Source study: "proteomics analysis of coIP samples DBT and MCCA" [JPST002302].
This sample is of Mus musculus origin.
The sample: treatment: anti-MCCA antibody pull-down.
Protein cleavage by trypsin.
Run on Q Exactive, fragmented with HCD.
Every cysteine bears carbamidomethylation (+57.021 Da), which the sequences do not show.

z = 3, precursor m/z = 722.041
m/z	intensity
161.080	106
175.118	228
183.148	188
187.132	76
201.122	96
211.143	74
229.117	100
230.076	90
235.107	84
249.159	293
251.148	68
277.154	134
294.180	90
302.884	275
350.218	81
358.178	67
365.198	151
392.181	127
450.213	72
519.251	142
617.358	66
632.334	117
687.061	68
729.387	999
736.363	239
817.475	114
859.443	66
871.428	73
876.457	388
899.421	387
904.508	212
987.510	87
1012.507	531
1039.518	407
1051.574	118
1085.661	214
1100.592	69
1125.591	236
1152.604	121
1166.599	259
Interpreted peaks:
- 175.118: y1
- 519.251: y4
- 632.334: y5
- 729.387: y6
- 365.198: y6(2+)
- 876.457: y7
- 1039.518: y8
- 1152.604: y9
- 251.148: b2
- 350.218: b3
- 736.363: b7
- 899.421: b8
- 450.213: b8(2+)
- 1012.507: b9
- 1125.591: b10
- 871.428: a8
- 183.148: int PI-CO
- 211.143: int PI
- 249.159: int YL-CO
- 277.154: int YL
- 392.181: int DYL
Leading candidate: IHVN(+0.98)GVDYLIYFPITQDR
Match confidence: 0.95
Not ruled out: none
Modifications: deamidation on N4; Calculated monoisotopic mass: 2163.1001 Da; Share of listed intensity explained: 69%; Bonds covered: 11 of 17; Protein's organism: Mus musculus; Measured neutral mass: 2163.101 Da; Residues the ladder does not order: I1-H2, N4-D7, T15-D17